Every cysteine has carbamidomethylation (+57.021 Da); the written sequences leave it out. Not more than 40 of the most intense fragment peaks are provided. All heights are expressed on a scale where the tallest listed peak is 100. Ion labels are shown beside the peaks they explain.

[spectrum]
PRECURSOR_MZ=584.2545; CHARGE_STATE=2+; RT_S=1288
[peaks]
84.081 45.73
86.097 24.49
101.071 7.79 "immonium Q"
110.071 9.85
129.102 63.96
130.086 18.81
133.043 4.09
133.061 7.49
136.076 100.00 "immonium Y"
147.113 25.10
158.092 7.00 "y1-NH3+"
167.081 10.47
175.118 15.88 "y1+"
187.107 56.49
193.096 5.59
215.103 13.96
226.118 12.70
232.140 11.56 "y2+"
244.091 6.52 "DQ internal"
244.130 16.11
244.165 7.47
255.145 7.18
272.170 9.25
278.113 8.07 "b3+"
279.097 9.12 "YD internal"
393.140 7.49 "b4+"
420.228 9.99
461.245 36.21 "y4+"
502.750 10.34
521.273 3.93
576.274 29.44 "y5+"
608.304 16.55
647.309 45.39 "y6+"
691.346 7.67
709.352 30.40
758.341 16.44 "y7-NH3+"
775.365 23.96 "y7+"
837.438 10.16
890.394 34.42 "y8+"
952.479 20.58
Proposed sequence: GGYDQADTQGR
Est. probability: 0.99
Competing matches: none
Monoisotopic mass: 1166.4952 Da
Mass error: -0.7 ppm
Bond coverage: 7 of 10
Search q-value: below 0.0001
Species: Mytilus edulis
Residues the ladder does not order: G1-Y3, T8-Q9
Another precursor seems to contribute: DVDKTSTCLK, charge 2, m/z 583.79; its peaks: 147.113 = y1+; 215.103 = b2+; 420.228 = y3+; 521.273 = y4+; 608.304 = y5+; 709.352 = y6+; 952.479 = y8+

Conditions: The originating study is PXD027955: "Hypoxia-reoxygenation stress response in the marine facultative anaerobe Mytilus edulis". The sample comes from Mytilus edulis. The sample: material: digestive gland mitochondria; extract: phosphoprotein enrichment; treatment: normoxic control. Proteolytic enzyme: trypsin. For these measurements the instrument was Q Exactive.